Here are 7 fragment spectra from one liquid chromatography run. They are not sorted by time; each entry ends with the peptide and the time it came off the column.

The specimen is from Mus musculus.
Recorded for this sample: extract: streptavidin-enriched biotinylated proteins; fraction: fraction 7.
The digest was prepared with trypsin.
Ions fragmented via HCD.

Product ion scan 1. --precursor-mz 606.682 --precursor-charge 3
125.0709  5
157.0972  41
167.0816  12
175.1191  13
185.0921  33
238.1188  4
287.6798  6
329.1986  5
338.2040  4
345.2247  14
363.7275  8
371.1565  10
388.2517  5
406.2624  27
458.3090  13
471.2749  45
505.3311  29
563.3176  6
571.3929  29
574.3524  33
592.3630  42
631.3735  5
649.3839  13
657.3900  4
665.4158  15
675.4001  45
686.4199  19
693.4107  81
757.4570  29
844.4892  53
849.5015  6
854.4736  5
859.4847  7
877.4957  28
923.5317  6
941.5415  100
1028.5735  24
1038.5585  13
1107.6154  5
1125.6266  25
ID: [TMTpro]-TVSTPSPSADLLGLR
Estimated confidence: almost certain, 99%
Peak identities: 157.0972 is internal-PS-CO, 167.0816 is internal-PS-H2O, 175.1191 is y1, 185.0921 is internal-PS, 345.2247 is y3, 371.1565 is internal-PSAD, 406.2624 is b1, 458.3090 is y4, 471.2749 is y9 2+, 505.3311 is b2, 563.3176 is y11 2+, 571.3929 is y5, 574.3524 is b3-H2O, 592.3630 is b3, 665.4158 is a4, 675.4001 is b4-H2O, 686.4199 is y6, 693.4107 is b4, 757.4570 is y7, 844.4892 is y8, 849.5015 is a6, 859.4847 is b6-H2O, 877.4957 is b6, 923.5317 is y9-H2O, 941.5415 is y9, 1028.5735 is y10, 1107.6154 is y11-H2O, 1125.6266 is y11
RT (min): 67.7

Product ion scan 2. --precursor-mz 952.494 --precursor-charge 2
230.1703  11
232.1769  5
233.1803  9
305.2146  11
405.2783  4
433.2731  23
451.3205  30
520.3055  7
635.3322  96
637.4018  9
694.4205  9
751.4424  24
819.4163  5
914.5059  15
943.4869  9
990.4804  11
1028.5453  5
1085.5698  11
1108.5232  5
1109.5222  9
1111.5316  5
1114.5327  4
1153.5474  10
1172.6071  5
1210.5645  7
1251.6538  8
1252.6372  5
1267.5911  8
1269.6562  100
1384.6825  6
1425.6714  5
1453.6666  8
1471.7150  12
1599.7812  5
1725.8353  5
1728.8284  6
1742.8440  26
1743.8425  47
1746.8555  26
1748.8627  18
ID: [TMTpro]-QSDPSGNYGGWK[TMTpro]
Estimated confidence: almost certain, 99%
Peak identities: 305.2146 is cleaved tag, 405.2783 is a1, 433.2731 is b1, 451.3205 is y1, 520.3055 is b2, 635.3322 is b3, 637.4018 is y2, 694.4205 is y3, 751.4424 is y4, 819.4163 is b5, 914.5059 is y5, 943.4869 is precursor-H2O 2+, 990.4804 is b7, 1028.5453 is y6, 1085.5698 is y7, 1153.5474 is b8, 1172.6071 is y8, 1210.5645 is b9, 1251.6538 is y9-H2O, 1252.6372 is y9-NH3, 1267.5911 is b10, 1269.6562 is y9, 1384.6825 is y10, 1425.6714 is a11, 1453.6666 is b11, 1471.7150 is y11
RT (min): 37.8

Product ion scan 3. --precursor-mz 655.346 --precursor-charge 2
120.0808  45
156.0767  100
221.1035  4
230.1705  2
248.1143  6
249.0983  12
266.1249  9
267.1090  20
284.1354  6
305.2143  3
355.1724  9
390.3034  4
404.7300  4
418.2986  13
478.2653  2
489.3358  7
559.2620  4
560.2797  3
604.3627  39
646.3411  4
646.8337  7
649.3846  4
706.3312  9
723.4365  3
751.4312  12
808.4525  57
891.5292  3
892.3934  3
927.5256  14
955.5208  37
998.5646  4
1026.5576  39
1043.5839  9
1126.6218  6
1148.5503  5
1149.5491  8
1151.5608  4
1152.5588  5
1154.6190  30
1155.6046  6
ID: [TMTpro]-LADFGFAQH
Estimated confidence: almost certain, 99%
Peak identities: 120.0808 is immonium F, 156.0767 is y1, 266.1249 is y2-H2O, 267.1090 is y2-NH3, 284.1354 is y2, 305.2143 is cleaved tag, 355.1724 is y3, 390.3034 is a1, 418.2986 is b1, 489.3358 is b2, 559.2620 is y5, 604.3627 is b3, 646.3411 is precursor-H2O 2+, 646.8337 is precursor-NH3 2+, 706.3312 is y6, 723.4365 is a4, 751.4312 is b4, 808.4525 is b5, 892.3934 is y8, 927.5256 is a6, 955.5208 is b6, 998.5646 is a7, 1026.5576 is b7, 1126.6218 is a8, 1154.6190 is b8
RT (min): 65.4

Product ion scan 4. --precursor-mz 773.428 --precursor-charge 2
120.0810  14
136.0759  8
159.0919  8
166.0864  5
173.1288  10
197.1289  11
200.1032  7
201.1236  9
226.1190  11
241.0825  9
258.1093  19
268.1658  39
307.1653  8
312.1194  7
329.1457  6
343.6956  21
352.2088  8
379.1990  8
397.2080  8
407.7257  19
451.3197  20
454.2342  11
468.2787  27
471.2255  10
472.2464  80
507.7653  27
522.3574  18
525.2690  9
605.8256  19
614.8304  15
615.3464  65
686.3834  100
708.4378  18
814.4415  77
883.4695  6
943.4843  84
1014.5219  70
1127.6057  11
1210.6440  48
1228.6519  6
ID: [TMTpro]-YFAQEALTVLS
Estimated confidence: almost certain, 99%
Peak identities: 120.0810 is immonium F, 136.0759 is immonium Y, 200.1032 is internal-AQ, 201.1236 is y2-H2O, 258.1093 is internal-QE, 329.1457 is internal-AQE, 468.2787 is b1, 615.3464 is b2, 686.3834 is b3, 814.4415 is b4, 943.4843 is b5, 1014.5219 is b6, 1127.6057 is b7, 1210.6440 is b8-H2O, 1228.6519 is b8
RT (min): 80.7

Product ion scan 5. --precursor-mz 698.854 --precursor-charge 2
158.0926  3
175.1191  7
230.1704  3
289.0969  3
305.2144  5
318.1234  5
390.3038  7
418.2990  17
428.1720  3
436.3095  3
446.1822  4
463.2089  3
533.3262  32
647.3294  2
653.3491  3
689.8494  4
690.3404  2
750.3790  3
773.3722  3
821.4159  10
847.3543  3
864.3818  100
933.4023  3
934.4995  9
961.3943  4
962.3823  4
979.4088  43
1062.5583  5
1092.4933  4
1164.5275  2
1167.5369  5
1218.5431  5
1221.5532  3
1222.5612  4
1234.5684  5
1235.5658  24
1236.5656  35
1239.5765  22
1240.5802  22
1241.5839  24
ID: [TMTpro]-IN[Deamidated]GC[Carbamidomethyl]AIQC[Carbamidomethyl]R
Estimated confidence: almost certain, 99%
Peak identities: 158.0926 is y1-NH3, 175.1191 is y1, 289.0969 is internal-QC[Carbamidomethyl], 305.2144 is cleaved tag, 318.1234 is y2-NH3, 390.3038 is a1, 418.2990 is b1, 446.1822 is y3-NH3, 463.2089 is y3, 533.3262 is b2, 647.3294 is y5, 689.8494 is precursor-H2O 2+, 690.3404 is precursor-NH3 2+, 750.3790 is b4, 821.4159 is b5, 847.3543 is y7-NH3, 864.3818 is y7, 934.4995 is b6, 962.3823 is y8-NH3, 979.4088 is y8, 1062.5583 is b7
RT (min): 26.3

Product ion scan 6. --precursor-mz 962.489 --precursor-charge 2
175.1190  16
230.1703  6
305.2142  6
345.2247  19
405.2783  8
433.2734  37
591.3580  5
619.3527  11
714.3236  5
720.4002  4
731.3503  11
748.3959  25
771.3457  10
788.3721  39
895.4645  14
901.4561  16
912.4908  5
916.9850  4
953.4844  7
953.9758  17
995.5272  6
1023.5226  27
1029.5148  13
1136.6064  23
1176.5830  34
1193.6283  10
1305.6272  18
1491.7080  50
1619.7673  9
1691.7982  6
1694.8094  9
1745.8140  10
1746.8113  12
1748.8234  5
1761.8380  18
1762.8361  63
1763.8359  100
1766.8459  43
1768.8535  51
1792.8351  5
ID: [TMTpro]-QWEFQIGPC[Carbamidomethyl]EGIR
Estimated confidence: almost certain, 99%
Peak identities: 175.1190 is y1, 305.2142 is cleaved tag, 345.2247 is y3, 405.2783 is a1, 433.2734 is b1, 591.3580 is a2, 619.3527 is b2, 714.3236 is y6-NH3, 720.4002 is a3, 731.3503 is y6, 748.3959 is b3, 771.3457 is y7-NH3, 788.3721 is y7, 895.4645 is b4, 901.4561 is y8, 953.4844 is precursor-H2O 2+, 953.9758 is precursor-NH3 2+, 995.5272 is a5, 1023.5226 is b5, 1029.5148 is y9, 1136.6064 is b6, 1176.5830 is y10, 1193.6283 is b7, 1305.6272 is y11, 1491.7080 is y12
RT (min): 71.3

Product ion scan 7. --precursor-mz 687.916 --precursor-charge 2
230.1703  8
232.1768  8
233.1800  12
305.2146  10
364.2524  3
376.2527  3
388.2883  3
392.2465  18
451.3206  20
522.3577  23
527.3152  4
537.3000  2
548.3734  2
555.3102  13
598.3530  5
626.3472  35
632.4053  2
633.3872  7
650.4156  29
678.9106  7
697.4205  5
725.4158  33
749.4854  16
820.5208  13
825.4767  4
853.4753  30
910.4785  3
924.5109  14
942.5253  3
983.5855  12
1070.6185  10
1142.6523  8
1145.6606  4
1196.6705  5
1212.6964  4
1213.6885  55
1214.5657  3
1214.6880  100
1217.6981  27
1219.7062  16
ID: [TMTpro]-SYAVQAK[TMTpro]
Estimated confidence: almost certain, 99%
Peak identities: 305.2146 is cleaved tag, 364.2524 is a1, 392.2465 is b1, 451.3206 is y1, 522.3577 is y2, 527.3152 is a2, 537.3000 is b2-H2O, 555.3102 is b2, 598.3530 is a3, 626.3472 is b3, 632.4053 is y3-H2O, 633.3872 is y3-NH3, 650.4156 is y3, 678.9106 is precursor-H2O 2+, 697.4205 is a4, 725.4158 is b4, 749.4854 is y4, 820.5208 is y5, 825.4767 is a5, 853.4753 is b5, 924.5109 is b6, 983.5855 is y6
RT (min): 27.2